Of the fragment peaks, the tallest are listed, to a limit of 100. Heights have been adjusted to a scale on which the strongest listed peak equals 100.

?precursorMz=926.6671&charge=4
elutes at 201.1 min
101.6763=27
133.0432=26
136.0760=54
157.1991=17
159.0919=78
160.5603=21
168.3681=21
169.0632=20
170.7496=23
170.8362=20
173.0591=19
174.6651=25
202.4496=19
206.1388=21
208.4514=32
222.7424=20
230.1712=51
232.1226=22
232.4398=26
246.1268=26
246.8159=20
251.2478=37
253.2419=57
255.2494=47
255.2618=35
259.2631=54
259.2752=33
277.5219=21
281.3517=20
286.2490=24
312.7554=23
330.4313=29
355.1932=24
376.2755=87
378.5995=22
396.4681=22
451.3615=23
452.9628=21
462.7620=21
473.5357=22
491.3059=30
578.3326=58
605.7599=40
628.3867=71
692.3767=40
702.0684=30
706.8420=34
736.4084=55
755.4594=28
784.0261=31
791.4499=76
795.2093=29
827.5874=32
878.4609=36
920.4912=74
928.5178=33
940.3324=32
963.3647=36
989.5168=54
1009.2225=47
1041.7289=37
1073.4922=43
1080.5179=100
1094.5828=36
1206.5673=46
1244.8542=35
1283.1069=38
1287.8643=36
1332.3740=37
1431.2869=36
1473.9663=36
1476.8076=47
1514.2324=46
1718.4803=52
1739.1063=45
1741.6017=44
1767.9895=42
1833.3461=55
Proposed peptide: (tmt)-LDGLYEC(cam)ILC(cam)AC(cam)C(cam)STSC(cam)PSYWWNSDK(tmt) 90%
Calculated monoisotopic mass: 3702.6327 Da | Precursor mass error: +1.8 ppm | Share of listed intensity explained: 27% | Bonds covered: 9 of 25 | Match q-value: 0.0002 | Source protein: Succinate dehydrogenase [ubiquinone] iron-sulfur subunit, mitochondrial (MGAL_10B013957, A0A8B6BH70) | Protein positions: 180-205 | Neutral mass: 3702.639 Da
Identified fragments:
1080.5179: b7
376.2755: y1
159.0919: W immonium
791.4499: b5
920.4912: b6
628.3867: b4
578.3326: y3
136.0760: Y immonium
230.1712: cleaved tag
692.3767: y4
878.4609: y5
491.3059: y2
133.0432: C(cam) immonium

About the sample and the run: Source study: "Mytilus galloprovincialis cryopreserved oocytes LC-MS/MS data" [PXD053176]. Material from Mytilus galloprovincialis was analysed. Conditions of this sample: material: oocytes; multiplexed conditions: seawater control, DMSO 1.5 M, ethylene glycol 1.5 M, each cryoprotectant with flash freezing or monitored slow freezing; fraction: 7. The protease here was trypsin. The mass spectrometer used for acquisition was LTQ Orbitrap Elite.